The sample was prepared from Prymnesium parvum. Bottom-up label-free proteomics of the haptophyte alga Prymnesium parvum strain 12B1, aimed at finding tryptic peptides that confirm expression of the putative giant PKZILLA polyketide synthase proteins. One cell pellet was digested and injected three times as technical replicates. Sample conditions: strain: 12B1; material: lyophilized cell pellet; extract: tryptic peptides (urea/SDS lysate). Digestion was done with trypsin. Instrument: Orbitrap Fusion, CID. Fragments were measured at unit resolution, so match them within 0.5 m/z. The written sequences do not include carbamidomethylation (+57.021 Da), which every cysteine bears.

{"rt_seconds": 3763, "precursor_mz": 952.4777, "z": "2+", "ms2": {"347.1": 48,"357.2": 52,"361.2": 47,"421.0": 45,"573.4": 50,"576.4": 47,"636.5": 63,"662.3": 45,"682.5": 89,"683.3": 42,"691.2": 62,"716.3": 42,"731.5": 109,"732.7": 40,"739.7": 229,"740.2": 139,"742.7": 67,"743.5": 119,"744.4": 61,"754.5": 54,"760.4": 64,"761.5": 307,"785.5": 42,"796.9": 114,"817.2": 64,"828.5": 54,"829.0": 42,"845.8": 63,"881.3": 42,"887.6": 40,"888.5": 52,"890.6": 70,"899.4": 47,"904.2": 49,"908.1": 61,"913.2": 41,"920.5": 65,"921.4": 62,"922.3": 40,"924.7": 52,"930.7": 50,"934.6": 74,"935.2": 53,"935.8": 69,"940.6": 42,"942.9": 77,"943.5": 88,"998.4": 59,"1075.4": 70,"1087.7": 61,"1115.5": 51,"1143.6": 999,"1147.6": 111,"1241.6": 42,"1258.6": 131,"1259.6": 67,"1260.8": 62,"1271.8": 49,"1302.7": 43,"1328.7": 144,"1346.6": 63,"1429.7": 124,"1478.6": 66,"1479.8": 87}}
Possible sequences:
  VIVYTGQPGVECTANAPK - high, 90%
Modified residues: only the fixed ones
Elemental formula: C83H134N22O27S
Theoretical neutral mass: 1902.9509 Da
Mass error: -5.3 ppm
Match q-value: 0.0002
Protein match: ABC transporter domain-containing protein (AB1Y20_017959, A0AB34JM39)
Protein positions: 593-610
Peaks accounted for:
576.4 b5
636.5 y12^2
743.5 b7-18
761.5 y7 or b7
796.9 y15^2
887.6 a9
890.6 y8
943.5 prec-18^2
1143.6 y11
1271.8 y12
1328.7 y13
1429.7 y14